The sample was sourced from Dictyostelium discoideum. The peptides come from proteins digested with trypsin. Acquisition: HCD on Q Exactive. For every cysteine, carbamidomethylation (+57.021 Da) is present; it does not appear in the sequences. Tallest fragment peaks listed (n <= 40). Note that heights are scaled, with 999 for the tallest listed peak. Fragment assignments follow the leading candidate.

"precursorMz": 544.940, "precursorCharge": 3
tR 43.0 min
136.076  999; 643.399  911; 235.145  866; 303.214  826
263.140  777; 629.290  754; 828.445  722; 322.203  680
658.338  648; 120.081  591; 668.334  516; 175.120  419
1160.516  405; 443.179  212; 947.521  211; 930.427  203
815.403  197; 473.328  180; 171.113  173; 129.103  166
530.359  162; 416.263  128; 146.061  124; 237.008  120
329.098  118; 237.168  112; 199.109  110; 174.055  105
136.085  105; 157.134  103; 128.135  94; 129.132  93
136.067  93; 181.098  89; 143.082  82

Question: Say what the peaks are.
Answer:
* 175.120 = y1
* 303.214 = y2
* 668.334 = y5
* 815.403 = y6
* 930.427 = y7
* 1160.516 = y9
* 629.290 = y10++
* 263.140 = b2
* 235.145 = a2
* 171.113 = internal PT-CO
* 181.098 = internal PT-H2O
* 199.109 = internal PT
* 443.179 = internal PTED
* 120.081 = imm. F
* 136.076 = imm. Y

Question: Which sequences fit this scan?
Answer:
1. VYLPTEDFYSDKR: 0.99

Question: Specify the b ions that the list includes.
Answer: b2.

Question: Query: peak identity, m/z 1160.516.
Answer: The signal at m/z 1160.516 corresponds to y9, namely the last 9 residues (TEDFYSDKR), charge 1+.

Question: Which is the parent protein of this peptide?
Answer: Small ribosomal subunit protein uS10m (mrps10, Q54WA4), residues 117 to 129.